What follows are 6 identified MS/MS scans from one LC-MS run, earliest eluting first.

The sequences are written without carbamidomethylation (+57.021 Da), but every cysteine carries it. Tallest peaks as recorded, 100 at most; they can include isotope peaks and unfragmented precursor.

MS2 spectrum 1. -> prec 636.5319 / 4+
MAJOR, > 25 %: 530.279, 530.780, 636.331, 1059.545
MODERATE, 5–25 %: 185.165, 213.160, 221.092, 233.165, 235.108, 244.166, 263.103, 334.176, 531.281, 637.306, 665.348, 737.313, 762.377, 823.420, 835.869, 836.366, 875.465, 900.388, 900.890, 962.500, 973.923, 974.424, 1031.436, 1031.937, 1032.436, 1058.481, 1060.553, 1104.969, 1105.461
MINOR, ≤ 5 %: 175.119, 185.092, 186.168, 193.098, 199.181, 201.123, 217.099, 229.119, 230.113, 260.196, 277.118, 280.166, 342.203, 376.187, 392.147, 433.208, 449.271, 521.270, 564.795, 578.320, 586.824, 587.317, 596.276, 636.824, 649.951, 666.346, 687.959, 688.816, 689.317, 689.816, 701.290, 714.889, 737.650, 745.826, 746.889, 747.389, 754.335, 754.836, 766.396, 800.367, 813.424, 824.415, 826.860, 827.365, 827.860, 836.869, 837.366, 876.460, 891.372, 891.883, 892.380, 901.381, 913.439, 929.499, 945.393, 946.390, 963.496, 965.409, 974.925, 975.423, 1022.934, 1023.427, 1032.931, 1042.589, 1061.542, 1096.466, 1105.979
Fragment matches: 449.271 y4 | 578.320 y5 | 665.348 y6 | 766.396 y7 | 823.420 y8 | 688.816 y12++ | 754.335 y13++ | 835.869 y14++ | 900.388 y15++ | 973.923 y16++ | 1031.436 y17++ | 687.959 y17+++ | 1104.969 y18++ | 221.092 b2 | 334.176 b3 | 596.276 b5 | 745.826 y13-NH3++ | 826.860 y14-H2O++ | 891.883 y15-NH3++ | 965.409 y16-NH3++ | 1022.934 y17-NH3++ | 1096.466 y18-NH3++ | 193.098 a2 | 376.187 int LFD | 392.147 int DFE | 433.208 int GLFD | 666.346 y6 isotope | 689.317 y12++ isotope | 689.816 y12++ 2nd isotope | 754.836 y13++ isotope | 827.365 y14-H2O++ isotope | 827.860 y14-H2O++ 2nd isotope | 836.366 y14++ isotope | 836.869 y14++ 2nd isotope | 837.366 y14++ 3rd isotope | 892.380 y15-NH3++ isotope | 900.890 y15++ isotope | 974.424 y16++ isotope | 974.925 y16++ 2nd isotope | 975.423 y16++ 3rd isotope | 1023.427 y17-NH3++ isotope | 1031.937 y17++ isotope | 1032.436 y17++ 2nd isotope | 1032.931 y17++ 3rd isotope | 1105.461 y18++ isotope
Shortlist:
1. YGLFDFEYMHQCQGTSESSKK selected as M+1 | 99%
Share of listed intensity explained: 33%; Bond coverage: 13 of 20; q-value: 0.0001; Precursor neutral mass: 2542.098 Da (M+1 peak); Residues whose order the peaks leave open: Y1-G2, H10-Q13, S18-K21

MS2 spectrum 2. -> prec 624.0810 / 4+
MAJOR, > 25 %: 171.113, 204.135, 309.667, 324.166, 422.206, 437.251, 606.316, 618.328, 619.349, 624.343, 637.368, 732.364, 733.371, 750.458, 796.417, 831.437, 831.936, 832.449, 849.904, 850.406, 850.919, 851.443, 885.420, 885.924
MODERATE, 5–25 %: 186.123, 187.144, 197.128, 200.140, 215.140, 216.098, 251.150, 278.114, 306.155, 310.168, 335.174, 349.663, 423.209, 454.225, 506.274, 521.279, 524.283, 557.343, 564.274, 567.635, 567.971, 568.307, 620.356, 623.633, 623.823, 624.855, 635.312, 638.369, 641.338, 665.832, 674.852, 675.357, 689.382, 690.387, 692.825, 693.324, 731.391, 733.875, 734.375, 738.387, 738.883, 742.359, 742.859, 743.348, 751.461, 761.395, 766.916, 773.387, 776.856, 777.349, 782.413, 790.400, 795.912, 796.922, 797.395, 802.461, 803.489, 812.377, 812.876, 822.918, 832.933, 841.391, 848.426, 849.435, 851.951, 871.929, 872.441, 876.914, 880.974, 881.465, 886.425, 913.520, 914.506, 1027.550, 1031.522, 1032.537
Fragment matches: 204.135 y2 | 335.174 y3 | 422.206 y4 | 521.279 y5 | 618.328 y6 | 309.667 y6++ | 732.364 y7 | 831.437 y8 | 1031.522 y10 | 641.338 y12++ | 733.371 y14++ | 790.400 y15++ | 871.929 y16++ | 324.166 b3 | 437.251 b4 | 524.283 b5 | 637.368 b6 | 750.458 b7 | 913.520 b8 | 1027.550 b9 | 606.316 b11++ | 674.852 b12++ | 731.391 b13++ | 795.912 b14++ | 880.974 b16++ | 186.123 y2-H2O | 306.155 b3-H2O | 506.274 b5-H2O | 619.349 b6-H2O | 822.918 b15-NH3++ | 872.441 b16-NH3++ | 171.113 int AV | 197.128 int PV | 251.150 int HI | 278.114 int YN | 564.274 int PSHLE | 635.312 int PSHLEA | 310.168 y6++ isotope | 423.209 y4 isotope | 620.356 b6-H2O isotope | 638.369 b6 isotope | 675.357 b12++ isotope | 733.875 y14++ isotope | 734.375 y14++ 2nd isotope | 751.461 b7 isotope | 796.417 b14++ isotope | 796.922 b14++ 2nd isotope
Shortlist:
1. SVHISLLYNPSHLEAVNPVSMGK selected as M+1 | 99%
Share of listed intensity explained: 55%; Bond coverage: 18 of 22; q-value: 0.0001; Precursor neutral mass: 2492.295 Da (M+1 peak); Residues whose order the peaks leave open: S1-H3, P10-S11, G22-K23

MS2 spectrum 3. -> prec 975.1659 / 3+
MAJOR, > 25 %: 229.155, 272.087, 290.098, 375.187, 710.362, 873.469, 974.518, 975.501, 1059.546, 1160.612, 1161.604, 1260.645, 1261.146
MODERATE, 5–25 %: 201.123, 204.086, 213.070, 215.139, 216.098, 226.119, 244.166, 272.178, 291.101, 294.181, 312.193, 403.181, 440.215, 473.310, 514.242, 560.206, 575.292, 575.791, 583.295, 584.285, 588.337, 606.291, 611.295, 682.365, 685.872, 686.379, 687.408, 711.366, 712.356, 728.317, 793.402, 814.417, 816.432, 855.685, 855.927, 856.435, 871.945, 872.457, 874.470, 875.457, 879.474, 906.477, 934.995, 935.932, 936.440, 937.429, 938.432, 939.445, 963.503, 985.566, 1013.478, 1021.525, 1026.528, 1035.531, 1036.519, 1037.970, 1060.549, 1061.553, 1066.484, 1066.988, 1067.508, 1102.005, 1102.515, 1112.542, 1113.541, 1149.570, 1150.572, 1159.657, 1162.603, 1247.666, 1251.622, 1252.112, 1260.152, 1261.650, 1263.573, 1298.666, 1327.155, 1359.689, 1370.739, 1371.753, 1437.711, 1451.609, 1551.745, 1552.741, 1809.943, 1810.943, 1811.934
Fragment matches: 473.310 y4 | 588.337 y5 | 687.408 y6 | 873.469 y8 | 1059.546 y9 | 1160.612 y10 | 1370.739 y12 | 685.872 y12++ | 1809.943 y16 | 1260.152 y22++ | 290.098 b3 | 403.181 b4 | 1013.478 b9 | 1112.542 b10 | 1437.711 b13 | 1551.745 b14 | 229.155 y2-NH3 | 1251.622 y22-NH3++ | 272.087 b3-H2O | 710.362 b13-H2O++ | 375.187 a4 | 215.139 int IT | 294.181 int PIT-H2O | 312.193 int PIT | 440.215 int PVEN | 514.242 int VYNH | 611.295 int PVYNH | 291.101 b3 isotope | 686.379 y12++ isotope | 874.470 y8 isotope | 1060.549 y9 isotope | 1061.553 y9 2nd isotope | 1113.541 b10 isotope | 1260.645 y22++ isotope | 1261.146 y22++ 2nd isotope | 1261.650 y22++ 3rd isotope | 1371.753 y12 isotope | 1552.741 b14 isotope | 1810.943 y16 isotope | 1811.934 y16 2nd isotope
Shortlist:
1. SSDIPVYNHVPVENPITWGEVDNLVK selected as M+2 | 99%
Share of listed intensity explained: 52%; Bond coverage: 12 of 25; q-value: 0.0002; Precursor neutral mass: 2922.476 Da (M+2 peak); Residues whose order the peaks leave open: S1-D3, P5-H9, P11-E13, P15-I16, G19-E20, N23-K26

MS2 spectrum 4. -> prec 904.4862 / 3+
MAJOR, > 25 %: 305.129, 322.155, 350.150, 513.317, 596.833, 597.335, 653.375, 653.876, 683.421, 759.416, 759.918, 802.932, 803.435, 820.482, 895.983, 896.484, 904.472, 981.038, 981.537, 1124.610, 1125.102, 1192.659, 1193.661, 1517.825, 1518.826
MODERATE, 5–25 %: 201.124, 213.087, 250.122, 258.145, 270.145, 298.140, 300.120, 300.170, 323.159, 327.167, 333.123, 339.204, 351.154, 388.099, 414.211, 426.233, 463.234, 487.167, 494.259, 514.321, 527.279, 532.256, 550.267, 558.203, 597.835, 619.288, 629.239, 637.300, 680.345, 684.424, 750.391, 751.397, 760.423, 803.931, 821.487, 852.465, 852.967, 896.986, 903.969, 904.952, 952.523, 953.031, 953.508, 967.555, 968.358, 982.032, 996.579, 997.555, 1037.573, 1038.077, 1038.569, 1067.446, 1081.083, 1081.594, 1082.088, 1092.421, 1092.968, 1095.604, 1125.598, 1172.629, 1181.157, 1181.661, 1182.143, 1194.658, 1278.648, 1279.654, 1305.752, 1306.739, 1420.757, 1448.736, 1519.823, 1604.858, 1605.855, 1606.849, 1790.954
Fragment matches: 513.317 y4 | 683.421 y6 | 820.482 y7 | 967.555 y8 | 1095.604 y9 | 1192.659 y10 | 596.833 y10++ | 1305.752 y11 | 653.375 y11++ | 1420.757 y12 | 1517.825 y13 | 759.416 y13++ | 1604.858 y14 | 802.932 y14++ | 852.465 y15++ | 1790.954 y16 | 895.983 y16++ | 952.523 y17++ | 981.038 y18++ | 1037.573 y19++ | 1081.083 y20++ | 1124.610 y21++ | 1181.157 y22++ | 350.150 b2 | 463.234 b3 | 550.267 b4 | 637.300 b5 | 750.391 b6 | 1172.629 y22-NH3++ | 532.256 b4-H2O | 619.288 b5-H2O | 322.155 a2 | 201.124 int IS | 213.087 int PD | 258.145 int SLG | 300.120 int SPD | 339.204 int LPQ | 323.159 a2 isotope | 351.154 b2 isotope | 514.321 y4 isotope | 597.335 y10++ isotope | 597.835 y10++ 2nd isotope | 653.876 y11++ isotope | 684.424 y6 isotope | 751.397 b6 isotope | 759.918 y13++ isotope | 760.423 y13++ 2nd isotope | 803.435 y14++ isotope | 803.931 y14++ 2nd isotope | 821.487 y7 isotope | 852.967 y15++ isotope | 896.484 y16++ isotope | 896.986 y16++ 2nd isotope | 953.031 y17++ isotope | 981.537 y18++ isotope | 982.032 y18++ 2nd isotope | 1038.077 y19++ isotope | 1081.594 y20++ isotope | 1082.088 y20++ 2nd isotope | 1125.102 y21++ isotope | 1125.598 y21++ 2nd isotope | 1181.661 y22++ isotope | 1193.661 y10 isotope | 1194.658 y10 2nd isotope | 1518.826 y13 isotope | 1519.823 y13 2nd isotope | 1605.855 y14 isotope | 1606.849 y14 2nd isotope
Shortlist:
1. WYISSLGLSVSPDLPQFHGIPIQR selected as M+1 | 99%
Share of listed intensity explained: 81%; Bond coverage: 18 of 23; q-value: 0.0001; Precursor neutral mass: 2710.437 Da (M+1 peak); Residues whose order the peaks leave open: W1-Y2, G19-I20, P21-R24

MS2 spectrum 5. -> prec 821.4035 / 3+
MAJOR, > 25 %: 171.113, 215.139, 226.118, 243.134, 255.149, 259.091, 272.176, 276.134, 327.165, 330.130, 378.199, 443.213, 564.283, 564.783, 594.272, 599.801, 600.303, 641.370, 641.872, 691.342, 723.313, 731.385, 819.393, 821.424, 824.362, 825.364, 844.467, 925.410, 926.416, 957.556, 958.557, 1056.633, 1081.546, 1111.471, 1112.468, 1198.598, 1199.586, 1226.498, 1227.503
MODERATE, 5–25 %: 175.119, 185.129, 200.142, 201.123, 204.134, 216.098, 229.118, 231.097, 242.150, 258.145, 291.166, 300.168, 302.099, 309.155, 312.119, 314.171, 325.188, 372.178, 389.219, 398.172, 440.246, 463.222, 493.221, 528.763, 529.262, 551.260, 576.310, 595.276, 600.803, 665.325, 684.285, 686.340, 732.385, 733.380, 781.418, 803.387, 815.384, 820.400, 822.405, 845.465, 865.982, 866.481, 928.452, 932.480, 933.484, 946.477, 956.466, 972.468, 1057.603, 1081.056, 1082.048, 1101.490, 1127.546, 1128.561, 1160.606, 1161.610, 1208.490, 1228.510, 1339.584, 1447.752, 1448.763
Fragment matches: 204.134 y2 | 291.166 y3 | 378.199 y4 | 493.221 y5 | 594.272 y6 | 723.313 y7 | 824.362 y8 | 925.410 y9 | 1111.471 y11 | 1226.498 y12 | 1339.584 y13 | 171.113 b2 | 258.145 b3 | 733.380 b7 | 1208.490 y12-H2O | 327.165 b4-H2O | 440.246 b5-H2O | 302.099 int DGE | 389.219 int LFQ | 551.260 int FQFQ | 595.276 y6 isotope | 825.364 y8 isotope | 926.416 y9 isotope | 1112.468 y11 isotope | 1227.503 y12 isotope | 1228.510 y12 2nd isotope
Shortlist:
1. GISSLFQFQLLDGETTETDSSGK selected as M+2 | 99%
Share of listed intensity explained: 29%; Bond coverage: 14 of 22; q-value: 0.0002; Precursor neutral mass: 2461.189 Da (M+2 peak); Residues whose order the peaks leave open: G1-I2, S4-Q7, F8-L10, G13-E14, G22-K23

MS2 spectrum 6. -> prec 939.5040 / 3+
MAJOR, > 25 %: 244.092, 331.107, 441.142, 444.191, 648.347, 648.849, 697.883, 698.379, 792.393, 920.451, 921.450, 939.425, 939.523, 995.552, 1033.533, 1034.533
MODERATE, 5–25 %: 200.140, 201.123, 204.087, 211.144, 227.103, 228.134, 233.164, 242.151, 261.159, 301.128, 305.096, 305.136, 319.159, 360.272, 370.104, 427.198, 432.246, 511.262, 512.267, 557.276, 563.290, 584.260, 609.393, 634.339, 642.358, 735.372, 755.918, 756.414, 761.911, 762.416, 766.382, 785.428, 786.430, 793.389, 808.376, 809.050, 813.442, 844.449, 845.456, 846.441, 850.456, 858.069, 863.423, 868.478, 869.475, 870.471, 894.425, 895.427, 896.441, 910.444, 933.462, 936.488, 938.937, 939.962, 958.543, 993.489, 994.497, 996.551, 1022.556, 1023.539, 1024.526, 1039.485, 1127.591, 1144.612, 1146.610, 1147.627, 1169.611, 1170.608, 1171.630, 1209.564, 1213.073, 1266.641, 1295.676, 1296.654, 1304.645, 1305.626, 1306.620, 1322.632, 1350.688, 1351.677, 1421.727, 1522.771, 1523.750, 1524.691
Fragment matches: 319.159 y3 | 432.246 y4 | 563.290 y5 | 735.372 y7 | 792.393 y8 | 863.423 y9 | 920.451 y10 | 1033.533 y11 | 1146.610 y12 | 1350.688 y14 | 1421.727 y15 | 785.428 b7 | 995.552 b9 | 1295.676 b11 | 648.347 b11++ | 697.883 b12++ | 761.911 b14++ | 228.134 int VAG | 511.262 int PIWN | 512.267 int PIWN isotope | 648.849 b11++ isotope | 698.379 b12++ isotope | 762.416 b14++ isotope | 786.430 b7 isotope | 793.389 y8 isotope | 921.450 y10 isotope | 996.551 b9 isotope | 1034.533 y11 isotope
Shortlist:
1. VRPTVMTPIWNVAGFLLGAGTAMLGDK selected as M+1 | 99%
Share of listed intensity explained: 42%; Bond coverage: 15 of 26; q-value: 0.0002; Precursor neutral mass: 2815.490 Da (M+1 peak); Residues whose order the peaks leave open: V1-T7, P8-I9, W10-N11, T21-A22, G25-K27

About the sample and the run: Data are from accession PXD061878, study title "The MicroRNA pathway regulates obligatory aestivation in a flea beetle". Species sampled: Psylliodes chrysocephalus. Conditions of this sample: material: whole body, adult females (pool of 4). Cleaved with trypsin. Recorded with HCD fragmentation (instrument: Q Exactive).